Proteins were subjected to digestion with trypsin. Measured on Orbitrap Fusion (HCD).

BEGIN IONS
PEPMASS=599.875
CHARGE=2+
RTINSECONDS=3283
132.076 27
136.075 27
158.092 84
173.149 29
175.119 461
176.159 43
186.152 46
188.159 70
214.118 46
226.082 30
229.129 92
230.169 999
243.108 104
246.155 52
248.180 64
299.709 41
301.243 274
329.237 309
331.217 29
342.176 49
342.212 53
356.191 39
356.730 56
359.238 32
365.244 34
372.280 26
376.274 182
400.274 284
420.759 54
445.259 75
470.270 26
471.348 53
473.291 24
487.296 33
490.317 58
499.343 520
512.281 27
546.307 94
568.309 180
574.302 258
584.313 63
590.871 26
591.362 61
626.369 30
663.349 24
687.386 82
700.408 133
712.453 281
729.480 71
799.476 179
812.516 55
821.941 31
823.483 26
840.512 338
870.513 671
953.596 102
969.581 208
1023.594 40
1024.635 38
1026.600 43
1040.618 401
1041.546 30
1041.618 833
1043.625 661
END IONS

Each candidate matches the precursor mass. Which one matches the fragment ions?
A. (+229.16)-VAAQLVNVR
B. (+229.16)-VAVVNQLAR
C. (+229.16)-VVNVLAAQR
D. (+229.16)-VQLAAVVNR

(+229.16)-VAVVNQLAR, option B.

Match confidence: firm
Peak identities:
y1+	175.119
y2+	246.155
y3+	359.238
y4+	487.296
y6+	700.408
y7+	799.476
y8+	870.513
b1+	329.237
b2+	400.274
b3+	499.343
b5+	712.453
b6+	840.512
b7+	953.596
b8+	1024.635
y1-NH3+	158.092
y2-NH3+	229.129
y3-NH3+	342.212
y4-NH3+	470.270
y5-NH3+	584.313
b6-NH3+	823.483
a1+	301.243
a2+	372.280
a3+	471.348
a6+	812.516
p-H2O++	590.871
p-NH3++	591.362
int VN	214.118
int NQ	243.108
int VNQ	342.176
int NQL	356.191
intact tag	230.169